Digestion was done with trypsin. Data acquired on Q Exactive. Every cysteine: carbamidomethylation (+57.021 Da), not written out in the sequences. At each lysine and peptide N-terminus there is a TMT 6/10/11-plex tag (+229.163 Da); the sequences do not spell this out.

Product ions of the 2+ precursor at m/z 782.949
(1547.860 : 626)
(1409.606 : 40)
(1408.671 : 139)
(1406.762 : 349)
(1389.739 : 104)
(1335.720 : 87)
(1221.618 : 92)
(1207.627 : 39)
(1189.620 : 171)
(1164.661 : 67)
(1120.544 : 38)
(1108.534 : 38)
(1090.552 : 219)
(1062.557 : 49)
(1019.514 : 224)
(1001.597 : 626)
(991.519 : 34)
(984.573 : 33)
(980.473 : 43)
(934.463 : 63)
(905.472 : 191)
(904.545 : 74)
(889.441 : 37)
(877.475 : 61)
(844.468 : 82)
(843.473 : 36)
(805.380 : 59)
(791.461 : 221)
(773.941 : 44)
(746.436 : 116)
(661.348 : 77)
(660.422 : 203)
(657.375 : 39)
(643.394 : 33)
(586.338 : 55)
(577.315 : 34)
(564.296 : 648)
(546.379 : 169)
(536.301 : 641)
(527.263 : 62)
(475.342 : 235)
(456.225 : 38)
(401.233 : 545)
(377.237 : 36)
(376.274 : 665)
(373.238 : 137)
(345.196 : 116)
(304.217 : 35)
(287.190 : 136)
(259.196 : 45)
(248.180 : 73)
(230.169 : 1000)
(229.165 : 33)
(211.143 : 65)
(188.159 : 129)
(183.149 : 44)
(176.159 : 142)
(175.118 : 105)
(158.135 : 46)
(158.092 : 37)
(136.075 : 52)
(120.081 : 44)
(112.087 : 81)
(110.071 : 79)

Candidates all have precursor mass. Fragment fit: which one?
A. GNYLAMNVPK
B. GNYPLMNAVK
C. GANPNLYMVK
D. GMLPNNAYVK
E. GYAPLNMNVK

B, sequence GNYPLMNAVK.

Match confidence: 0.99
Matched peaks: y1 = 376.27; y2 = 475.34; y3 = 546.38; y4 = 660.42; y5 = 791.46; y6 = 904.55; y7 = 1001.60; y8 = 1164.66; b1 = 287.19; b2 = 401.23; b3 = 564.30; b4 = 661.35; b6 = 905.47; b7 = 1019.51; b8 = 1090.55; b9 = 1189.62; y4-NH3 = 643.39; y7-NH3 = 984.57; a1 = 259.20; a2 = 373.24; a3 = 536.30; a6 = 877.48; a7 = 991.52; a8 = 1062.56; precursor-H2O^2 = 773.94; internal PL-CO = 183.15; internal PL = 211.14; internal PLMN = 456.23; internal PLMNA = 527.26; imm. Y = 136.08; intact tag = 230.17